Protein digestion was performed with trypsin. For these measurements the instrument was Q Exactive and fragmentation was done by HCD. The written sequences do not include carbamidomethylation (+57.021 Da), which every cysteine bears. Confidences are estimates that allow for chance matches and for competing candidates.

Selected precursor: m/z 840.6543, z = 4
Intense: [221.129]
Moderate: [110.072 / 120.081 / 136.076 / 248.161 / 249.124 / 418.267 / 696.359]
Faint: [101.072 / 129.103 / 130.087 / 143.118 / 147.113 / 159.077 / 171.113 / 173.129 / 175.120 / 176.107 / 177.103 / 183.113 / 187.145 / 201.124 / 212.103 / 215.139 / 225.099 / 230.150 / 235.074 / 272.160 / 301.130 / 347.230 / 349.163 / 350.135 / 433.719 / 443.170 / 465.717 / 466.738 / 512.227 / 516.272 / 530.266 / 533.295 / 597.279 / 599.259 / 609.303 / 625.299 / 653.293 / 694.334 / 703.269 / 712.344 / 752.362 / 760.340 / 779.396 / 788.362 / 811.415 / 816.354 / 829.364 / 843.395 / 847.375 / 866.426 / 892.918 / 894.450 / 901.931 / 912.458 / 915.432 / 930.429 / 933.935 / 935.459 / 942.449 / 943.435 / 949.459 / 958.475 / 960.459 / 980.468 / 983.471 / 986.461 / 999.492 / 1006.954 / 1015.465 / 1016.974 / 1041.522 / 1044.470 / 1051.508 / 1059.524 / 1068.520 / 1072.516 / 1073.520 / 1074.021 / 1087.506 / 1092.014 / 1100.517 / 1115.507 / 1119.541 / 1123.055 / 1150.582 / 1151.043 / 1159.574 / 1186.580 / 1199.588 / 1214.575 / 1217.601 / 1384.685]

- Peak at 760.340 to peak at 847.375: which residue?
  Gap of 87.035 observed, consistent with residue mass 87.032 for serine (S).

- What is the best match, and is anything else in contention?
  1. TFPNHYSIVTGLYEESHGIVANSM[Oxidation]YDAVTK - 0.99

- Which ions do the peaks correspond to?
  110.07 [imm(H)], 120.08 [imm(F)], 129.10 [y1-H2O+], 130.09 [y1-NH3+], 136.08 [imm(Y)], 143.12 [int(GL-CO)], 147.11 [y1+], 159.08 [int(TG)], 171.11 [int(GL)], 201.12 [y4-NH3++], 212.10 [int(PN)], 221.13 [a2+], 225.10 [int(SH)], 230.15 [y2-H2O+], 235.07 [int(SM[Oxidation])], 248.16 [y2+], 249.12 [b2+], 272.16 [int(TGL)], 301.13 [int(HY)], 347.23 [y3+], 349.16 [int(PNH)], 350.14 [int(YDA)], 418.27 [y4+], 433.72 [y8-CH4SO++], 465.72 [y8++], 512.23 [int(PNHY)], 516.27 [y5-NH3+], 530.27 [b9++], 533.30 [y5+], 597.28 [b5+], 599.26 [int(PNHYS)], 609.30 [b11++], 696.36 [y6+], 712.34 [int(PNHYSI)], 752.36 [y14-H2O++], 760.34 [b6+], 779.40 [y7-CH4SO+], 829.36 [b7-H2O+], 843.40 [y7+], 847.38 [b7+], 866.43 [y8-CH4SO+], 901.93 [y17-CH4SO++], 930.43 [y8+], 933.94 [y17++], 942.45 [b8-H2O+], 943.44 [b8-NH3+], 960.46 [b8+], 980.47 [y9-CH4SO+], 983.47 [y18-CH4SO++], 1006.95 [y18-NH3++], 1015.47 [y18++], 1016.97 [b18++], 1041.52 [b9-H2O+], 1044.47 [y9+], 1051.51 [y10-CH4SO+], 1059.52 [b9+], 1068.52 [y20-CH4SO++], 1073.52 [b19++], 1074.02 [b19++ M+1], 1092.01 [y20-NH3++], 1100.52 [y20++], 1115.51 [y10+], 1123.06 [b20++], 1150.58 [y11-CH4SO+], 1151.04 [y21++], 1199.59 [b11-H2O+], 1214.58 [y11+], 1217.60 [b11+], 1384.69 [y13+]

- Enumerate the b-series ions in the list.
  b2, b5, b6, b7, b8, b9, b11, b18, b19 and b20.

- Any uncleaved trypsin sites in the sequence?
  It has none.